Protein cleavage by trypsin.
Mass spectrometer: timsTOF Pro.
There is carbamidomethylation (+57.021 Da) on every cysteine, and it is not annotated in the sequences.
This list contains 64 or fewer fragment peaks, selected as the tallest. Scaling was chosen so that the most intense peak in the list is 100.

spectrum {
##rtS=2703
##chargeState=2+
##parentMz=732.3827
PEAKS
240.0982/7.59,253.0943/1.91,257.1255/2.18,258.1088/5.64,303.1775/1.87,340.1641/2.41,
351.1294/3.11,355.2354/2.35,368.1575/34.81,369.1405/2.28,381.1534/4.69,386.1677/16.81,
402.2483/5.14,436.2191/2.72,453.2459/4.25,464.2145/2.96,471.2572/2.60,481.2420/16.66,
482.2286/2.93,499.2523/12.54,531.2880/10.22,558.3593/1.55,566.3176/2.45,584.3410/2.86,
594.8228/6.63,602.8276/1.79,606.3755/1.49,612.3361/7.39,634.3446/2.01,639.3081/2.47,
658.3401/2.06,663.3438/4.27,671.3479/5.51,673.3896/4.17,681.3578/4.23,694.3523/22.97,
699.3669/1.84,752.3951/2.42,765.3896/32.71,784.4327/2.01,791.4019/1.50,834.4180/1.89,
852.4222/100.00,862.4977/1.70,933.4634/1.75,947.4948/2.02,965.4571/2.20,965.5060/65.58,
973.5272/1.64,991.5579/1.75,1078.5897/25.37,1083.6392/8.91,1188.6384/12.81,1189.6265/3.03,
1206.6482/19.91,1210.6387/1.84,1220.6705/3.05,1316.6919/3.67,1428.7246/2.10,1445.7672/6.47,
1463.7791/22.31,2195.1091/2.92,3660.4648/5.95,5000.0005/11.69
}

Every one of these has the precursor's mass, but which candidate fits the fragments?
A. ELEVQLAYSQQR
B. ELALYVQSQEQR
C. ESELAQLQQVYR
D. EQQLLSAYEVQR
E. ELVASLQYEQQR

D (EQQLLSAYEVQR). Matched b and y fragment ions: 1 for A, 1 for B, 0 for C, 15 for D and 1 for E.

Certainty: 99%
Fragment ions:
852.42	y7
965.51	y8
368.16	b3-H2O
765.39	y6
1078.59	y9
694.35	y5
1206.65	y10
386.17	b3
481.24	b4-H2O
1188.64	y10-H2O
499.25	b4
531.29	y4
240.10	b2-H2O
612.34	b5
594.82	y10-H2O 2+
258.11	b2
402.25	y3
681.36	b6-H2O
1316.69	y11-H2O
1189.63	y10-NH3
482.23	b4-NH3
584.34	a5
471.26	a4
752.40	b7-H2O
355.24	int QLL
369.14	b3-NH3
257.13	int QQ
947.49	y8-H2O
834.42	y7-H2O
303.18	y2
699.37	b6
933.46	b8